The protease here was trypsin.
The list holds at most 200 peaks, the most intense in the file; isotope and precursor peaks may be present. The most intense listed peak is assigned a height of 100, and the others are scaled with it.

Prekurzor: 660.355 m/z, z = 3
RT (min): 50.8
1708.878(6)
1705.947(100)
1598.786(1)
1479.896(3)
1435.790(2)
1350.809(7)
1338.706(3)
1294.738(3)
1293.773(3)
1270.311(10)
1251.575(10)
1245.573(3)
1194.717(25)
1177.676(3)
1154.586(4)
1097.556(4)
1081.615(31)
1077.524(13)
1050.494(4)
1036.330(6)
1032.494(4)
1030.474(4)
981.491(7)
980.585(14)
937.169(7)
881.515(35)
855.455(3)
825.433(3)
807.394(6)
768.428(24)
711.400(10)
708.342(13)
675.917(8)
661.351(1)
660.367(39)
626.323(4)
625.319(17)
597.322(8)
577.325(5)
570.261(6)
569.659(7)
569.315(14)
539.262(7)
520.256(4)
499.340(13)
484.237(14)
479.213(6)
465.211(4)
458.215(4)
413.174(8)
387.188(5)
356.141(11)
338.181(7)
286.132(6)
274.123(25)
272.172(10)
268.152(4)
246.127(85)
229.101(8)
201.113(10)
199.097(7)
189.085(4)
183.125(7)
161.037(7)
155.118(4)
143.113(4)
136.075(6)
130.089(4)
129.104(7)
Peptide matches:
1) C[Carbamidomethyl]IPEEGVLTVLGPDKVPR	0.99
Molecular formula: C87H147N23O27S
Calculated monoisotopic mass: 1978.0557 Da
Explained intensity: 66%
Bonds covered: 12 of 17
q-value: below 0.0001
Measured neutral mass: 1978.043 Da
Order taken from the database: C1-I2, P3-E4, P13-D14, K15-V16, P17-R18
Fragment ions: 272.172 = y2, 499.340 = y4, 711.400 = y6, 768.428 = y7, 881.515 = y8, 980.585 = y9, 1081.615 = y10, 1194.717 = y11, 1293.773 = y12, 1350.809 = y13, 675.917 = y13^2, 1479.896 = y14, 1705.947 = y16, 569.315 = y16^3, 274.123 = b2, 597.322 = y5-17, 1177.676 = y11-17, 981.491 = b9-18, 246.127 = a2, 660.367 = prec^3, 356.141 = internal PEE, 625.319 = internal PEEGVL, 569.659 = y16^3+i, 626.323 = internal PEEGVL+i